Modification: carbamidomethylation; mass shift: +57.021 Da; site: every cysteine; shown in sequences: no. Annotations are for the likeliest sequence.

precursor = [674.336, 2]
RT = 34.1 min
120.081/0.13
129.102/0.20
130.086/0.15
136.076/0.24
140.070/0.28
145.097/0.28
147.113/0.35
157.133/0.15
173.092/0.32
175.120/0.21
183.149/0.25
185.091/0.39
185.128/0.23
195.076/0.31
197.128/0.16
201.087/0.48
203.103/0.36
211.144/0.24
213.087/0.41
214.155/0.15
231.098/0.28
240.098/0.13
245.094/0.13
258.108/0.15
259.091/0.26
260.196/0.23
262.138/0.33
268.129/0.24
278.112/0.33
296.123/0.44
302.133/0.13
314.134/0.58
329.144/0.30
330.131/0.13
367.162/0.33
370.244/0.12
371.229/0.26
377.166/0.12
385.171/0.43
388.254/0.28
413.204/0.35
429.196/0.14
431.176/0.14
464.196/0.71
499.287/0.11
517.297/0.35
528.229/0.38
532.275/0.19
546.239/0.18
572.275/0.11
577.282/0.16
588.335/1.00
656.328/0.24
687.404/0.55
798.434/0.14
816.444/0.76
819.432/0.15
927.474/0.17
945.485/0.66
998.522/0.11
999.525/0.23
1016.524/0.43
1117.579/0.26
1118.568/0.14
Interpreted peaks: 147.113 = y1, 260.196 = y2, 388.254 = y3, 517.297 = y4, 588.335 = y5, 687.404 = y6, 816.444 = y7, 945.485 = y8, 1016.524 = y9, 1117.579 = y10, 231.098 = b2, 129.102 = y1-H2O, 130.086 = y1-NH3, 370.244 = y3-H2O, 371.229 = y3-NH3, 499.287 = y4-H2O, 798.434 = y7-H2O, 927.474 = y8-H2O, 998.522 = y9-H2O, 213.087 = b2-H2O, 314.134 = b3-H2O, 385.171 = b4-H2O, 203.103 = a2, 145.097 = TA-CO internal, 173.092 = TA internal, 201.087 = AE internal, 240.098 = EQ-H2O internal, 258.108 = EQ internal, 259.091 = EE internal, 302.133 = TAE internal, 329.144 = AEQ internal, 330.131 = AEE internal, 429.196 = AEEV internal, 431.176 = TAEE internal
Rank 1: ETTAEEVAEQLK
ID confidence: very high
Modifications: none
Explained intensity: 59%
Cleavages seen: 10 of 11
Measured neutral mass: 1346.657 Da

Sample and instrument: Peptides were produced with trypsin as the protease. Acquired on Q Exactive with HCD.